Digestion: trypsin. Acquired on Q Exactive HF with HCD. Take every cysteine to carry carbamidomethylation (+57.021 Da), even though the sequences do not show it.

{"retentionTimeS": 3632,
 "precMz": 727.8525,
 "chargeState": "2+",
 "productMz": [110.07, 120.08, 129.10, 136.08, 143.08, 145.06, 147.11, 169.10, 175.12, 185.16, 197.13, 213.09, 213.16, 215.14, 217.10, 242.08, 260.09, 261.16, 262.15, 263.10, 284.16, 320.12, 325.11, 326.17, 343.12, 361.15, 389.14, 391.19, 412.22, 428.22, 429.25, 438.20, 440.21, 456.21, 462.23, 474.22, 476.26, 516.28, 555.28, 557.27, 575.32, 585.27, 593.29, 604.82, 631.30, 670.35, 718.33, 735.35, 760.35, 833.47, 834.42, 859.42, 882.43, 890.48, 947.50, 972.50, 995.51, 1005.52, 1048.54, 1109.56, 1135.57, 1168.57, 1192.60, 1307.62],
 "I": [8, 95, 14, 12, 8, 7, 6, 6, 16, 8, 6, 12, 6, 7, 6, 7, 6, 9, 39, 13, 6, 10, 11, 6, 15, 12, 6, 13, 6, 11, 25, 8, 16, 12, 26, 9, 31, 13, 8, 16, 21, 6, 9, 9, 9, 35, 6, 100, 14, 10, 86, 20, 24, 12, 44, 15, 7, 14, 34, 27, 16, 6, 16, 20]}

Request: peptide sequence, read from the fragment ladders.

Precursor at m/z 727.8525 and 2+, hence neutral mass 1453.690 Da.

y ladder, starting at 19.018 for water plus a proton, read from the C-terminus:
y1 175.12: +156.10 = R
y2 262.15: +87.03 = S
y3 391.19: +129.04 = E
y4 462.23: +71.04 = A
y5 575.32: +113.09 = L/I
y6 735.35: +160.03 = C(+57.02)
y7 834.42: +99.07 = V
y8 947.50: +113.08 = L/I
y9 1048.54: +101.04 = T
y10 1135.57: +87.03 = S
y11 1192.60: +57.03 = G
y12 1307.62: +115.02 = perhaps D
Gap between the last y ion and the whole peptide (MH+): 147.08 = F

b ions, from the N-terminus, starting at a proton (1.007):
b2 263.10: +262.09 = possibly D + F, or M + M (order not shown)
b3 320.12: +57.02 = G

Sequence with mass gaps: F[gap 115.02]GSTLVCLAESR. I and L are not distinguished.

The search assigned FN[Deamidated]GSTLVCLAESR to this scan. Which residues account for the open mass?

- N[Deamidated]: calculated 115.027, observed 115.02
Peptide mass: 1453.687 Da (calculated).

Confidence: 99%
Labelled peaks:
mz,ion
120.08,F immonium
145.06,int. GS
175.12,y1
185.16,int. LV-CO
197.13,int. TL-H2O
213.16,int. LV
215.14,int. TL
242.08,int. N[Deamidated]GS-H2O
260.09,int. N[Deamidated]GS
262.15,y2
263.10,b2
320.12,b3
389.14,b4-H2O
391.19,y3
462.23,y4
575.32,y5
735.35,y6
834.42,y7
947.50,y8
1048.54,y9
1135.57,y10
1192.60,y11
1307.62,y12